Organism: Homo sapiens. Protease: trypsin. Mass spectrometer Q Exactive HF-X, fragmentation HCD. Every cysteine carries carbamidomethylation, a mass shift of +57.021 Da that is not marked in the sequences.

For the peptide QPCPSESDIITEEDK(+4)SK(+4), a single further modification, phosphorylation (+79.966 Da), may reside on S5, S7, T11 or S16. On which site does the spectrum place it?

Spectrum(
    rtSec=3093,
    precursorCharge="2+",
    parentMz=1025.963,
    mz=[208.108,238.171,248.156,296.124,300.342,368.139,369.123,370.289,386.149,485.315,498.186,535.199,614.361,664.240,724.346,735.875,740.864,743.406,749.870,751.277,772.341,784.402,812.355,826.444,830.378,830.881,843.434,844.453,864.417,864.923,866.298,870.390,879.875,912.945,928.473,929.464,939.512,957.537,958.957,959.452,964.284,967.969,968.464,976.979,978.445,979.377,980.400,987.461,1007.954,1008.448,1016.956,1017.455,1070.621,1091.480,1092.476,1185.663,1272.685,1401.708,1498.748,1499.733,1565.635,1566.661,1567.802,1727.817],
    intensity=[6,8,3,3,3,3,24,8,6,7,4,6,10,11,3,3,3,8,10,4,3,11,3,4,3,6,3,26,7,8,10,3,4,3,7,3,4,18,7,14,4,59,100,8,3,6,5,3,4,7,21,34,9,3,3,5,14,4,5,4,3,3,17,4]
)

Ion(s) y11+ at 1272.685 and y12+ at 1401.708: match for S5, no match for S7. Modification at S5 explains y7+ at 844.453, y8+ at 957.537 and y11+ at 1272.685; modification at T11 does not. Fits S5, not S16: y7+ at 844.453, y8+ at 957.537 and y11+ at 1272.685. S5 carries the modification: QPCPS(ph)ESDIITEEDK(+4)SK(+4).

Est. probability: 0.99
Identified fragments: [(238.171, "y2+"), (370.289, "y3+"), (485.315, "y4+"), (614.361, "y5+"), (743.406, "y6+"), (844.453, "y7+"), (957.537, "y8+"), (1070.621, "y9+"), (1185.663, "y10+"), (1272.685, "y11+"), (1401.708, "y12+"), (386.149, "b3+"), (826.444, "y7-H2O+"), (939.512, "y8-H2O+"), (735.875, "y13-H3PO4++"), (1567.802, "y14-H3PO4+"), (784.402, "y14-H3PO4++"), (1727.817, "y15-H3PO4+"), (864.417, "y15-H3PO4++"), (912.945, "y16-H3PO4++"), (208.108, "b2-H2O+"), (368.139, "b3-H2O+"), (369.123, "b3-NH3+"), (964.284, "b8-NH3+"), (976.979, "prec-H3PO4++"), (1016.956, "prec-H2O++"), (1017.455, "prec-NH3++"), (248.156, "internal DK(+4)"), (864.923, "y15-H3PO4++ M+1")]